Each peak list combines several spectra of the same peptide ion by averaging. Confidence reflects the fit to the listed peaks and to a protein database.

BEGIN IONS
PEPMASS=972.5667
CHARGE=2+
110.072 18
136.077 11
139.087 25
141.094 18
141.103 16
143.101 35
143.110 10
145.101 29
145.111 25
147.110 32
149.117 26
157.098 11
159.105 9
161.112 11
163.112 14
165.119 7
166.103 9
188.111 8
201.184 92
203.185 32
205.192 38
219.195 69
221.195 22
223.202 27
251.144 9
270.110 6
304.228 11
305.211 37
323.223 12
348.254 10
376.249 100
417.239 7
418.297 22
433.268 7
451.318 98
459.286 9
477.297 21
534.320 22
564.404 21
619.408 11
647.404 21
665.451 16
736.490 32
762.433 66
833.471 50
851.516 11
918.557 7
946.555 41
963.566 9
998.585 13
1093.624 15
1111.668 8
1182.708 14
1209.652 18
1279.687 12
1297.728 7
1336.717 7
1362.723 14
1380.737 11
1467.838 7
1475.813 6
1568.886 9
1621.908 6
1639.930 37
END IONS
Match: (+304.21)-ATGLDALFDATIK(+304.21)
Probability correct: 99%
Also possible: none found
Modifications: an iTRAQ 8-plex tag on the N-terminus and an iTRAQ 8-plex tag on K13
Calculated monoisotopic mass: 1943.1189 Da
Protein's organism: Escherichia coli
Ions assigned: y1 = 451.318; y2 = 564.404; y3 = 665.451; y4 = 736.490; y5 = 851.516; y6 = 998.585; y7 = 1111.668; y8 = 1182.708; y9 = 1297.728; y11 = 1467.838; y12 = 1568.886; b1 = 376.249; b2 = 477.297; b3 = 534.320; b4 = 647.404; b5 = 762.433; b6 = 833.471; b7 = 946.555; b8 = 1093.624; b10 = 1279.687; b11 = 1380.737; b2-H2O = 459.286; b11-H2O = 1362.723; b12-H2O = 1475.813; a1 = 348.254; a4 = 619.408; a7 = 918.557; prec-H2O++ = 963.566; cleaved tag = 305.211

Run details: Taxon: Escherichia coli. Ion dissociation was performed by HCD.